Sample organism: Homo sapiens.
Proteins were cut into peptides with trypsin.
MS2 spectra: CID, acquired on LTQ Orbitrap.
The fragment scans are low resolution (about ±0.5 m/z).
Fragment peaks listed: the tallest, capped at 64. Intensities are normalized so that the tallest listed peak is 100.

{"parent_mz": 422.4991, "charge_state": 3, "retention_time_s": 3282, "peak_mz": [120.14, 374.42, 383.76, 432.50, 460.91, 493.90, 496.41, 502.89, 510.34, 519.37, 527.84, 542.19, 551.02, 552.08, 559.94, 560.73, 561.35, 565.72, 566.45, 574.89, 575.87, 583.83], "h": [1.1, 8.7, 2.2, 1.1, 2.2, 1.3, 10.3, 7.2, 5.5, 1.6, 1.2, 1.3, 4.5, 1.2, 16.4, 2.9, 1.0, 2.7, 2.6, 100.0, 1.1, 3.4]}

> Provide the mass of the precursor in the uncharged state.
1264.475 Da, calculated as (m/z − 1.00728) × 3.

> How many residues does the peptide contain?
12 residues in total.

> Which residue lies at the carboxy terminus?
K, lysine.

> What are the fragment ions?
y9 2+ (460.91), b6 (574.89), b8 2+ +GD (374.42), b10 2+ +EK (502.89), b11 2+ +D (559.94), b6 13C (575.87)

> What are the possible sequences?
#1 SEEGGDGDEKDK [confident, 98%]

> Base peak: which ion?
The peak at m/z 574.89 is b6: the first 6 residues (SEEGGD), charge 1+.

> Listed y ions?
y9.

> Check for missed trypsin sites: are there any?
Yes: after K10 (1 in all).

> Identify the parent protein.
Plasma membrane calcium-transporting ATPase 1 (ATP2B1, P20020), residues 338 to 349.